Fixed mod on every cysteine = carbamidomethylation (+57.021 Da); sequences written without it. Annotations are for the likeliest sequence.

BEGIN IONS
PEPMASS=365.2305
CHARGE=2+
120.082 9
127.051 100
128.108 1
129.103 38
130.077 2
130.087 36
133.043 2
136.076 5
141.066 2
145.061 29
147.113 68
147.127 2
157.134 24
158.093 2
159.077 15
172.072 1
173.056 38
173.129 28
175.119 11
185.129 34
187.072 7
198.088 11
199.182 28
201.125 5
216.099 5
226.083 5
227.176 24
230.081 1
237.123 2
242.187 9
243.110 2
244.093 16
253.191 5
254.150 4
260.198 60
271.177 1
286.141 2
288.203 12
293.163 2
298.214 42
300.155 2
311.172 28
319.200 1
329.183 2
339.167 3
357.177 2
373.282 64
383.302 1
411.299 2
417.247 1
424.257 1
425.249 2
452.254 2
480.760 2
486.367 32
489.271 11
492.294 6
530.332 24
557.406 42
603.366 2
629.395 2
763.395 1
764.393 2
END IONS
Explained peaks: y1-18 (129.103); y1-17 (130.087); a2 (145.061); y1 (147.113); int(AI-28) (157.134); int(DA-28) (159.077); b2 (173.056); int(AI) (185.129); int(DA) (187.072); int(IL-28) (199.182); a3 (216.099); b3-18 (226.083); int(IL) (227.176); y2-18 (242.187); b3 (244.093); y2 (260.198); int(AIL) (298.214); int(DAI) (300.155); a4 (329.183); b4-18 (339.167); b4 (357.177); y3 (373.282); int(AILL) (411.299); b5-18 (452.254); y4 (486.367); y5 (557.406)
Best hit: GDAILLK 99%
Calculated monoisotopic mass: 728.4432 Da
Precursor error: +4.4 ppm
Bond coverage: 5 of 6
From protein: Indole glucosinolate O-methyltransferase 5 (IGMT5, Q9SRD4)
Residues: 260-266
Taxon: Arabidopsis thaliana
Measured neutral mass: 728.446 Da
Residues the ladder does not order: G1-D2

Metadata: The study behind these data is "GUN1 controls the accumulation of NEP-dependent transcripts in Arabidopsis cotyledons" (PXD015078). The sample was obtained from Arabidopsis thaliana. Conditions of this sample: strain: Col-0; genotype: wild type; material: seedlings (cotyledons); treatment: none (no lincomycin); time: 6 days after sowing; extract: soluble protein fraction. Protease: trypsin. Instrument | Q Exactive.